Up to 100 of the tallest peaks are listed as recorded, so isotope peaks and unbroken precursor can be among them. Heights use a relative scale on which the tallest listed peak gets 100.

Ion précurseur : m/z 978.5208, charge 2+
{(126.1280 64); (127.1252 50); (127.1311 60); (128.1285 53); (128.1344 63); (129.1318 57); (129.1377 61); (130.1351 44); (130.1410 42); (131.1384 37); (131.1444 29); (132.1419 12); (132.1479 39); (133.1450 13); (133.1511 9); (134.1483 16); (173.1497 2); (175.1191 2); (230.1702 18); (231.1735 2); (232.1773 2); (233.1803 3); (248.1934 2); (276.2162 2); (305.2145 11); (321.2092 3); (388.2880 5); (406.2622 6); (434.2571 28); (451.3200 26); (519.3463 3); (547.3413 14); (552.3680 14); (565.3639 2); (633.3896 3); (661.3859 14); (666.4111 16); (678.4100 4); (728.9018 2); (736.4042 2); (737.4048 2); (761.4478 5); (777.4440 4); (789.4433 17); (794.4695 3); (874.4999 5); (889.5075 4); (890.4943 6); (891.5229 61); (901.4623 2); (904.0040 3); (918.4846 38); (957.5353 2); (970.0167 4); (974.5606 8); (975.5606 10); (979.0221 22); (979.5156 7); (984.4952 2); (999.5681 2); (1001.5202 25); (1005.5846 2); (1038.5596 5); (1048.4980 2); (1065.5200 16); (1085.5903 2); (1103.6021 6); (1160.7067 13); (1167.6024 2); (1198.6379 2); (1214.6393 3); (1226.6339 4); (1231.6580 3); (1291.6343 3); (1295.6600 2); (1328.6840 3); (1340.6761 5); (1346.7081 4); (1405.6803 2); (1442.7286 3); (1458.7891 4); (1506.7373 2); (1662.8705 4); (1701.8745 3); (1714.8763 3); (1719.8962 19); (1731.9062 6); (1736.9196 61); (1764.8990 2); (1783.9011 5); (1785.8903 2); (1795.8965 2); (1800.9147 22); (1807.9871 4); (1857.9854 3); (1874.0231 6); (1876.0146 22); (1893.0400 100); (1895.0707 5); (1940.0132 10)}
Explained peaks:
126.1280 → tag reporter
127.1252 → tag reporter
127.1311 → tag reporter
128.1285 → tag reporter
128.1344 → tag reporter
129.1318 → tag reporter
129.1377 → tag reporter
130.1351 → tag reporter
130.1410 → tag reporter
131.1384 → tag reporter
131.1444 → tag reporter
132.1419 → tag reporter
132.1479 → tag reporter
133.1450 → tag reporter
133.1511 → tag reporter
134.1483 → tag reporter
305.2145 → cleaved tag
406.2622 → a1
434.2571 → b1
451.3200 → y1
519.3463 → a2
547.3413 → b2
552.3680 → y2
633.3896 → a3
661.3859 → b3
666.4111 → y3
761.4478 → a4
777.4440 → y4-NH3
789.4433 → b4
794.4695 → y4
874.4999 → y5-NH3
890.4943 → a5
891.5229 → y5
901.4623 → b5-NH3
918.4846 → b5
970.0167 → precursor-NH3++
974.5606 → y6-CH4SO
975.5606 → y6-CH4SO isotope
1001.5202 → b6-CH4SO
1038.5596 → y6
1048.4980 → b6-NH3
1065.5200 → b6
1103.6021 → y7-CH4SO
1167.6024 → y7
1226.6339 → b8-CH4SO
1231.6580 → y8-CH4SO
1295.6600 → y8
1340.6761 → b9-CH4SO
1458.7891 → y10-CH4SO
Interpretation: (+304.21)-ELNQEM(+15.99)PQNTK(+304.21)
P(correct): 99%
Chemical formula: C70[13C]14H140N18[15N]4O28S; Calculated mass: 1955.0279 Da; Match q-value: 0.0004; Measured neutral mass: 1955.027 Da

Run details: Organism(s): Python bivittatus. Digested with trypsin. These spectra were measured on Q Exactive HF-X. The software merged each recognised isotope cluster into one peak at charge 1.